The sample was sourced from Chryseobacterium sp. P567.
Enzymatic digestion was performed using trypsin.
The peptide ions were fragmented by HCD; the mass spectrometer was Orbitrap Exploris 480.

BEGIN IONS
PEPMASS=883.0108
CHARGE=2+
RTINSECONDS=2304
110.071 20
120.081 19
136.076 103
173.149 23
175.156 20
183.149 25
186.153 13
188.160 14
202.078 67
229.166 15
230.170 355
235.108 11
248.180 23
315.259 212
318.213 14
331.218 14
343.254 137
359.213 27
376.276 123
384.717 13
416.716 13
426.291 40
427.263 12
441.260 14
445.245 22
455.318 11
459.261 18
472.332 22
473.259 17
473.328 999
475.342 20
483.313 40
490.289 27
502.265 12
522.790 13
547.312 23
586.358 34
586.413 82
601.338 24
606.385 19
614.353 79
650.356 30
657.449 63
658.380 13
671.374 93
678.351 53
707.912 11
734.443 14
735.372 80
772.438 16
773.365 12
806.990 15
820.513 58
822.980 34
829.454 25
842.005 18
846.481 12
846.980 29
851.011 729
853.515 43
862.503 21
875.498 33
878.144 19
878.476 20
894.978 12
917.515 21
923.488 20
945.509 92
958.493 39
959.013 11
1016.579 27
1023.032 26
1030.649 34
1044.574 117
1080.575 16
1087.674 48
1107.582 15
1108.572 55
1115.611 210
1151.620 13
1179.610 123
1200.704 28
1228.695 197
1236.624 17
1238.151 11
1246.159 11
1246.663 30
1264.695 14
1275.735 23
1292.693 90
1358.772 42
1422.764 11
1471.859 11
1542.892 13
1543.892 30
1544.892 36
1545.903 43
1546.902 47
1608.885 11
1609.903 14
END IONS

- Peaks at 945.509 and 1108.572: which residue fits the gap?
  Taking the difference yields 163.063, in agreement with tyrosine (Y), residue mass 163.063.

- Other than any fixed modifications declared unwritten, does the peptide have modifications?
  Yes. Present: a TMT 6/10/11-plex tag on the N-terminus, oxidation on M2 and a TMT 6/10/11-plex tag on K12.

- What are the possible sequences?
  - (+229.16)-IM(+15.99)GMGPIYAIPK(+229.16), probability 99%

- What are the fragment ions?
  136.08,immonium Y
230.17,whole tag
235.11,int. YA
315.26,a1
343.25,b1
376.28,y1
426.29,b2-CH4SO
445.25,int. PIYA
455.32,y2-H2O
473.33,y2
483.31,b3-CH4SO
490.29,b2
547.31,b3
586.41,y3
614.35,b4-CH4SO
650.36,a4
657.45,y4
671.37,b5-CH4SO
678.35,b4
735.37,b5
820.51,y5
851.01,precursor-CH4SO++
917.52,a7
945.51,b7
1030.65,y7
1044.57,b8-CH4SO
1080.58,a8
1087.67,y8
1108.57,b8
1115.61,b9-CH4SO
1151.62,a9
1179.61,b9
1228.70,b10-CH4SO
1264.70,a10
1275.74,y10
1292.69,b10
1358.77,y11-CH4SO
1422.76,y11

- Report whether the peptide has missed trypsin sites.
  Zero missed sites.

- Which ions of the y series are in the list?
  y1, y2, y3, y4, y5, y7, y8, y10 and y11.